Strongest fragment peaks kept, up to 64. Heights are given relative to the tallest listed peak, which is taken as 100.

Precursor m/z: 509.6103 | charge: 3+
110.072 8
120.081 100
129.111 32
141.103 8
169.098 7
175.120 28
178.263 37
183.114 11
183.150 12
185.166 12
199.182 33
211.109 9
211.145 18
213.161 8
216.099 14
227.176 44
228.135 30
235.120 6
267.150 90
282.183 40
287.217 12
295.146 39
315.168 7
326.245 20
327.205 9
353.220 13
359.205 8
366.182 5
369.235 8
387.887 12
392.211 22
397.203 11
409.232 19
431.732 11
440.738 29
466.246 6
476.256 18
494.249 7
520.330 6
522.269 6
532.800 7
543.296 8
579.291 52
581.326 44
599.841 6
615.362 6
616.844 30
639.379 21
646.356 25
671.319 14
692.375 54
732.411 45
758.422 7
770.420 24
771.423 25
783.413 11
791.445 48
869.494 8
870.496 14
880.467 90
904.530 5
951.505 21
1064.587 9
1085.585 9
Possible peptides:
1. FFAPLAPHGSVIDR | 0.99
Calculated mass: 1525.8041 Da
Precursor error: +3.2 ppm
Backbone bonds with an ion: 8 of 13
Organism: Rhizobium etli
Measured neutral mass: 1525.809 Da
Annotated peaks:
110.072 8 imm. H
120.081 100 imm. F
129.111 32 ?
141.103 8 internal AP-CO
169.098 7 internal AP
175.120 28 y1+
178.263 37 ?
183.114 11 ?
183.150 12 internal PL-CO
185.166 12 internal VI-CO
199.182 33 ?
211.109 9 ?
211.145 18 internal PL
213.161 8 internal VI
216.099 14 ?
227.176 44 ?
228.135 30 ?
235.120 6 internal PH
267.150 90 a2+
282.183 40 internal APL
287.217 12 ?
295.146 39 b2+
315.168 7 y6-NH3++
326.245 20 ?
327.205 9 ?
353.220 13 internal APLA
359.205 8 ?
366.182 5 b3+
369.235 8 ?
387.887 12 y11+++
392.211 22 y7++
397.203 11 ?
409.232 19 ?
431.732 11 y8-H2O++
440.738 29 y8++
466.246 6 ?
476.256 18 y9++
494.249 7 ?
520.330 6 ?
522.269 6 ?
532.800 7 y10++
543.296 8 ?
579.291 52 ?
581.326 44 y11++
599.841 6 ?
615.362 6 ?
616.844 30 y12++
639.379 21 ?
646.356 25 y6+
671.319 14 ?
692.375 54 ?
732.411 45 ?
758.422 7 ?
770.420 24 ?
771.423 25 ?
783.413 11 y7+
791.445 48 ?
869.494 8 ?
870.496 14 ?
880.467 90 y8+
904.530 5 ?
951.505 21 y9+
1064.587 9 y10+
1085.585 9 ?

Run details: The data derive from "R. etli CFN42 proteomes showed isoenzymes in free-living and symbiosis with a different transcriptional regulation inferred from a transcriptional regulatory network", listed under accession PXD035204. The sample originates from Rhizobium etli CFN 42. Sample conditions: strain: CFN42; material: bacteroids from root nodules; setting: symbiosis with Phaseolus vulgaris; time: 18 days post-inoculation. Protease: trypsin. These are HCD spectra acquired on LTQ.